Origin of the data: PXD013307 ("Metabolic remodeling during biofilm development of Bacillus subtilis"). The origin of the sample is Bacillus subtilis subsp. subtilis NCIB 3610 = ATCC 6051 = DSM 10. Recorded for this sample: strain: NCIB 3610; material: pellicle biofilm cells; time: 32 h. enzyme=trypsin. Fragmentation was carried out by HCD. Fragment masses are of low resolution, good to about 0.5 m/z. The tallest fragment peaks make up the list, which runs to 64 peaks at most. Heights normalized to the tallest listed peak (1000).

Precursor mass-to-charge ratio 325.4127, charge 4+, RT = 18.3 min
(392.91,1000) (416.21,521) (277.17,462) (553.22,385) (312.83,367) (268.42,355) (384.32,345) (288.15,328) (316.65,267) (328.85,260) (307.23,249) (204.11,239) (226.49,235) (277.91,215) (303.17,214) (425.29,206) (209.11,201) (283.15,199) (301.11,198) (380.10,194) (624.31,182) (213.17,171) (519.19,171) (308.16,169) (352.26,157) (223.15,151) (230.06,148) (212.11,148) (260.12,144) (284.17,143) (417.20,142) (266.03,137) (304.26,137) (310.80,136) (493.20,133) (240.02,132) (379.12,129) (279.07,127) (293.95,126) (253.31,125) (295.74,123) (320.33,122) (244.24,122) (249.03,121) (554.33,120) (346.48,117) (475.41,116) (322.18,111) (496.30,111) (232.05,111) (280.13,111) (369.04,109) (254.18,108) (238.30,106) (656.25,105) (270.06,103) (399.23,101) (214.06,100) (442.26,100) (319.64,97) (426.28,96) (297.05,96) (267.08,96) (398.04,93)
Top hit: DANDVC[Carbamidomethyl]AHIRK, 99%
Chemical formula: C52H87N19O18S
Matched intensity: 33%
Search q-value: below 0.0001
Ion assignments: 277.17 = y(4)++, 301.11 = b(3)+, 303.17 = y(2)+, 312.83 = y(5)++, 392.91 = y(6)++, 398.04 = b(4)-H2O+, 399.23 = y(3)-NH3+, 416.21 = y(3)+, 417.20 = y(3)+ isotope, 442.26 = b(8)++ or y(7)++, 553.22 = y(4)+, 554.33 = y(4)+ isotope, 624.31 = y(5)+